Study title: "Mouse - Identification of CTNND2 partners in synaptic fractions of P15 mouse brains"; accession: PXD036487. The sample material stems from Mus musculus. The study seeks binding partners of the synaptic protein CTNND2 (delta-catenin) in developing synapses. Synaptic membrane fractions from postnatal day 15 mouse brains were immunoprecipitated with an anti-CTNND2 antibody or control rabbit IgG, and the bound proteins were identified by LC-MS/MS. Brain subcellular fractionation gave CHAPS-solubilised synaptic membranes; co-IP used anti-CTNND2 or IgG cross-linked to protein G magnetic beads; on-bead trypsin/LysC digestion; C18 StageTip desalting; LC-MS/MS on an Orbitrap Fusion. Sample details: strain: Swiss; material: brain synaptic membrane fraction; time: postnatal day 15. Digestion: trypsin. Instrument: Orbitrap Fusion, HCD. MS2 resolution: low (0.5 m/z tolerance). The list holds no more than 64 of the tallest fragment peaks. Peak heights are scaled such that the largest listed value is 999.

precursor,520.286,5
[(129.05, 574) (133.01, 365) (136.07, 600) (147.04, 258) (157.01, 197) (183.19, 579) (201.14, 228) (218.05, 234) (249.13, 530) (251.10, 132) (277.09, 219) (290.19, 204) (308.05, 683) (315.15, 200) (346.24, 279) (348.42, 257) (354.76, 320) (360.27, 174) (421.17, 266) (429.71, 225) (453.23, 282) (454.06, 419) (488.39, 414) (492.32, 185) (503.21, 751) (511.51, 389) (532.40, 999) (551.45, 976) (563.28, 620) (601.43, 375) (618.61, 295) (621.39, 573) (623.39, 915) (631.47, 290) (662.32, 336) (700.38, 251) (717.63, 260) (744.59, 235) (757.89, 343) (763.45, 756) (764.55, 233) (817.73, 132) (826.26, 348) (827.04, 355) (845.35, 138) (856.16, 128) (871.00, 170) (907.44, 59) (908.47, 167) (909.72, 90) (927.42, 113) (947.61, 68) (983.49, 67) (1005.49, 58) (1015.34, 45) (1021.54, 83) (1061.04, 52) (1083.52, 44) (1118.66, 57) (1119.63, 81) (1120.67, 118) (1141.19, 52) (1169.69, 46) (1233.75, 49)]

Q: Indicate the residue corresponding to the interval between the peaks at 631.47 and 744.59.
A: gap=113.12; residue=leucine or isoleucine (L/I); residue mass=113.08

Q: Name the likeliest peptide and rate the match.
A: GLHLSDIPIHDATRDVILVGEQAK [99%]

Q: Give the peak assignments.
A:
y5 532.40
y15^3 551.45
b6 623.39
b3 308.05
y1-18 129.05
y17^3 621.39
y15^2 826.26
y14^2 757.89
y6 631.47
y3 346.24
b4 421.17
y1 147.04
y13^2 700.38
y7 744.59
y2 218.05
y2-17 201.14
b3-18 290.19
b16^2 871.00
b17^2 927.42
b10 1083.52

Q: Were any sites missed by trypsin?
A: missed=1; after R14.

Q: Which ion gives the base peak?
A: It is y5 at m/z 532.40: the last 5 residues (GEQAK), charge 1+.

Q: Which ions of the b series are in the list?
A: b3, b4, b6, b10, b16 and b17.